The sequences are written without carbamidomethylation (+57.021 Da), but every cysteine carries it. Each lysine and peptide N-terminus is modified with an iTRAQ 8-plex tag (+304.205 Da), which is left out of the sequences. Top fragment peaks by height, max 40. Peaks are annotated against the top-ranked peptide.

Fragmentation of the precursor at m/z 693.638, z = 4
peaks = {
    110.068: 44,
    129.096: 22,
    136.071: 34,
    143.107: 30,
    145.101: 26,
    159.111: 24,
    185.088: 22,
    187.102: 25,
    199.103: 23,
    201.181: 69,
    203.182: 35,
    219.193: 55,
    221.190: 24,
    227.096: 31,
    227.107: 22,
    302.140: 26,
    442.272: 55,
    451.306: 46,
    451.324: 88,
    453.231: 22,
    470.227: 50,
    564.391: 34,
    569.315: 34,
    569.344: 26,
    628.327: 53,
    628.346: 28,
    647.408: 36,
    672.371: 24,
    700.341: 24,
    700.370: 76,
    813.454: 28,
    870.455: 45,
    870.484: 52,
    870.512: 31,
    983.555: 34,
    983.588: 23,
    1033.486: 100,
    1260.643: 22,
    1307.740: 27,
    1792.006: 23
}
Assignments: 451.324 is y1, 569.315 is b2, 700.370 is b3, 813.454 is b4, 870.484 is b5, 983.555 is b6, 672.371 is a3, 470.227 is internal-PSLGD
Match: TYMIGIPSLGDSVVPEMLLK [probable]
PTMs: only the fixed ones | Chemical formula: C112[13C]14H211N27[15N]2O35S2 | Matched intensity: 26% | Cleavages seen: 6 of 19 | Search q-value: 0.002 | Neutral mass: 2770.523 Da | Order not shown by the fragments: T1-Y2, P7-L19

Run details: Taxonomy: Arachis hypogaea. The sample: run type: fraction series; material: shell; extract: high-pH reversed-phase peptide fraction; itraq channels: mixed treatment conditions. Protease for the digest: trypsin. Analysis was carried out on TripleTOF 5600.